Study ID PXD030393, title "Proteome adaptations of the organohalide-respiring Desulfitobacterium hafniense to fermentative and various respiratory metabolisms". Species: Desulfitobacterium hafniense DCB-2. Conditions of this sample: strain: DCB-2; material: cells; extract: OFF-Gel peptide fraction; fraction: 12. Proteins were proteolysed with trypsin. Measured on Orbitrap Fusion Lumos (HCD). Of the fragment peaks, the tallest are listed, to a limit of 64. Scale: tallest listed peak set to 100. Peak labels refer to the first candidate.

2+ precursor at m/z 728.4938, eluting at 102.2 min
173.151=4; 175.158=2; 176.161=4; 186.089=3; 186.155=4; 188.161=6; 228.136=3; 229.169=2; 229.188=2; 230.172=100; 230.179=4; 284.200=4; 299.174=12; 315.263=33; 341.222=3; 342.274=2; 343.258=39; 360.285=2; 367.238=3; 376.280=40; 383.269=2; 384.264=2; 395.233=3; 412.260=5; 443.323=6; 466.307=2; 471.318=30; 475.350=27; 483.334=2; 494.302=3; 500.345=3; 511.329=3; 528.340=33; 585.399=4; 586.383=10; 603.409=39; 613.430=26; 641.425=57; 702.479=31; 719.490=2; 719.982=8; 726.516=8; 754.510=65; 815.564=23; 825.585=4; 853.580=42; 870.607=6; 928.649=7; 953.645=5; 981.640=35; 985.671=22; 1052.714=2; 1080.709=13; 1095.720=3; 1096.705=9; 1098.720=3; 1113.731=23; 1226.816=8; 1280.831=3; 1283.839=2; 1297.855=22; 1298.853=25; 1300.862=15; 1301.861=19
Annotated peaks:
y(1) 376.280
y(2) 475.350
y(3) 603.409
y(4) 702.479
y(5) 815.564
y(6) 928.649
y(7) 985.671
y(8) 1113.731
b(1) 343.258
b(2) 471.318
b(3) 528.340
b(4) 641.425
b(5) 754.510
b(6) 853.580
b(7) 981.640
b(8) 1080.709
y(3)-18 585.399
y(3)-17 586.383
y(8)-17 1096.705
a(1) 315.263
a(2) 443.323
a(3) 500.345
a(4) 613.430
a(5) 726.516
a(6) 825.585
a(7) 953.645
a(8) 1052.714
precursor-18^2+ 719.490
precursor-17^2+ 719.982
int(QG) 186.089
int(VQ) 228.136
int(GLL) 284.200
int(QGL) 299.174
int(LVQ) 341.222
int(GLLV) 383.269
int(QGLL) 412.260
whole tag 230.172
Match: (tmt)-IQGLLVQVK(tmt) [99%]
Molecular formula: C62[13C]8H124N14[15N]2O16
Precursor mass error: +9.6 ppm
Intensity explained: 83%
Organism: Desulfitobacterium hafniense
Measured neutral mass: 1454.973 Da